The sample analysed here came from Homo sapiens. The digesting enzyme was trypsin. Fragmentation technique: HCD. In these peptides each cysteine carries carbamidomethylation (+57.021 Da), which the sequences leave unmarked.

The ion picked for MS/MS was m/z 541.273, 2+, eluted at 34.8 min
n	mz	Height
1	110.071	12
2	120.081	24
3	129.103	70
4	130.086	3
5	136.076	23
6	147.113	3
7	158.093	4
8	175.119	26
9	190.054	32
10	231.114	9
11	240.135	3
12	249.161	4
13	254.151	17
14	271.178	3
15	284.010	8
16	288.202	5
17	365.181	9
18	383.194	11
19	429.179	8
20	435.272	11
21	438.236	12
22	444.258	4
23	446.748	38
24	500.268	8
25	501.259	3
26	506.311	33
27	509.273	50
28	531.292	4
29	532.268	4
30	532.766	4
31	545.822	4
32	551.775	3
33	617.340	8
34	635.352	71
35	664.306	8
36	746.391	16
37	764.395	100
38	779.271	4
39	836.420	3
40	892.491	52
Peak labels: 175.119 (y1); 288.202 (y2); 435.272 (y3); 506.311 (y4); 635.352 (y5); 764.395 (y6); 892.491 (y7); 446.748 (y7^2); 190.054 (b1); 158.093 (y1-NH3); 271.178 (y2-NH3); 617.340 (y5-H2O); 746.391 (y6-H2O); 438.236 (y7-NH3^2); 254.151 (b2-CH4SO); 383.194 (b3-CH4SO); 429.179 (b3-H2O); 509.273 (precursor-CH4SO^2); 532.268 (precursor-H2O^2); 120.081 (Imm-F); 532.766 (precursor-H2O^2 isotope)
Leading candidate: [Acetyl]-M[Oxidation]KEEAFLR
P(correct): 99%
Formula: C47H76N12O15S; Monoisotopic mass: 1080.5274 Da; Bonds covered: 7 of 7; Taxon: Homo sapiens; Observed mass: 1080.531 Da; Residues whose order the peaks leave open: none